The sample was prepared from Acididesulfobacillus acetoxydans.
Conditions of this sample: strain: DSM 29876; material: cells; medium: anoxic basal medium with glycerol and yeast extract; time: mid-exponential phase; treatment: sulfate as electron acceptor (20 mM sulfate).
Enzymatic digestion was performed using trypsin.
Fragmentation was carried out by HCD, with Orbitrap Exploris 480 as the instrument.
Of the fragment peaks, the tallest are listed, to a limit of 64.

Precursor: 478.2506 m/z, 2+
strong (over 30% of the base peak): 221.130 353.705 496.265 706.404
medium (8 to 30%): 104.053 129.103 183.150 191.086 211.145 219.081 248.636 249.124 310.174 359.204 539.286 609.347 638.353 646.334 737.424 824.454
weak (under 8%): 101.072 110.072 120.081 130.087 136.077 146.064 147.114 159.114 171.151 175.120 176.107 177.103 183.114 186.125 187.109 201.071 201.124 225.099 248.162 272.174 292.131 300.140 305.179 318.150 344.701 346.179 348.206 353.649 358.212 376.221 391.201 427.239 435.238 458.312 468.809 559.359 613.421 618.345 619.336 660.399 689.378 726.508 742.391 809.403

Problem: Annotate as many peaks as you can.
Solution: 101.072: Imm-Q; 104.053: Imm-M; 129.103: y1-H2O; 130.087: y1-NH3; 136.077: Imm-Y; 147.114: y1; 191.086: a2; 201.071: b2-H2O; 219.081: b2; 248.162: y2; 300.140: b3-H2O; 318.150: b3; 358.212: y3-H2O; 376.221: y3; 391.201: internal VYQ; 539.286: y4; 638.353: y5; 737.424: y6; 824.454: y7

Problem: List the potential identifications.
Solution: MSVVYQTK 99%
Likely also present: TFPLHSPR (2+), giving 175.120: y1; 249.124: b2; 272.174: y2; 346.179: b3; 359.204: y3; 496.265: y4; 609.347: y5; 706.404: y6